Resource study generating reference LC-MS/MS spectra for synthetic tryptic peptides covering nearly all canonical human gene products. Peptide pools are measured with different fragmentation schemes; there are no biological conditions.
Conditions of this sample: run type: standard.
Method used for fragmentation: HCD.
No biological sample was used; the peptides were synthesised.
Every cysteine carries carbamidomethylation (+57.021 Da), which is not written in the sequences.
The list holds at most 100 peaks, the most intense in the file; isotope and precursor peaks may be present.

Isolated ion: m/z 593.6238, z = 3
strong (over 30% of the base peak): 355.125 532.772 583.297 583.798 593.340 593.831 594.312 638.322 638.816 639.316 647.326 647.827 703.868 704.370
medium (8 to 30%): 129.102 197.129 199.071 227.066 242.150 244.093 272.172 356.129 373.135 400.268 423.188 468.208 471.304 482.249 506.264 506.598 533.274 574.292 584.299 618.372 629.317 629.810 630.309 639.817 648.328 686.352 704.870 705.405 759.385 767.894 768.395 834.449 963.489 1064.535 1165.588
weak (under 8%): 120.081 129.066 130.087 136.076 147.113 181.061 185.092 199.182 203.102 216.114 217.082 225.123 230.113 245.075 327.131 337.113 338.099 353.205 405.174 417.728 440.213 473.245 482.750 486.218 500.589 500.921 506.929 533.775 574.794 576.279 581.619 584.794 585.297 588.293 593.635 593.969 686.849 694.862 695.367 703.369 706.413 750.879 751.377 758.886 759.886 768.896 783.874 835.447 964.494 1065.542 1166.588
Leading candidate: EDQLQTTEESFAKPR (99%)
Theoretical neutral mass: 1777.8483 Da
Explained intensity: 73%
Neutral mass: 1777.850 Da
Assignments: 272.172 -> y_2 | 400.268 -> y_3 | 471.304 -> y_4 | 618.372 -> y_5 | 705.405 -> y_6 | 353.205 -> y_6++ | 834.449 -> y_7 | 417.728 -> y_7++ | 963.489 -> y_8 | 482.249 -> y_8++ | 1064.535 -> y_9 | 532.772 -> y_9++ | 1165.588 -> y_10 | 583.297 -> y_10++ | 647.326 -> y_11++ | 703.868 -> y_12++ | 767.894 -> y_13++ | 245.075 -> b_2 | 373.135 -> b_3 | 486.218 -> b_4 | 473.245 -> y_8-H2O++ | 574.292 -> y_10-H2O++ | 638.322 -> y_11-H2O++ | 638.816 -> y_11-NH3++ | 694.862 -> y_12-H2O++ | 758.886 -> y_13-H2O++ | 759.385 -> y_13-NH3++ | 227.066 -> b_2-H2O | 355.125 -> b_3-H2O | 468.208 -> b_4-H2O | 217.082 -> a_2 | 185.092 -> internal-TT-H2O | 203.102 -> internal-TT | 230.113 -> internal-QT | 242.150 -> internal-QL | 244.093 -> internal-DQ | 120.081 -> Imm-F | 356.129 -> b_3-H2O isotope | 482.750 -> y_8++ isotope | 533.274 -> y_9++ isotope | 533.775 -> y_9++ 2nd isotope | 574.794 -> y_10-H2O++ isotope | 583.798 -> y_10++ isotope | 584.299 -> y_10++ 2nd isotope | 639.316 -> y_11-NH3++ isotope | 639.817 -> y_11-NH3++ 2nd isotope | 647.827 -> y_11++ isotope | 648.328 -> y_11++ 2nd isotope | 695.367 -> y_12-H2O++ isotope | 704.370 -> y_12++ isotope | 704.870 -> y_12++ 2nd isotope | 706.413 -> y_6 isotope | 759.886 -> y_13-NH3++ isotope | 768.395 -> y_13++ isotope | 768.896 -> y_13++ 2nd isotope | 835.447 -> y_7 isotope | 964.494 -> y_8 isotope | 1065.542 -> y_9 isotope | 1166.588 -> y_10 isotope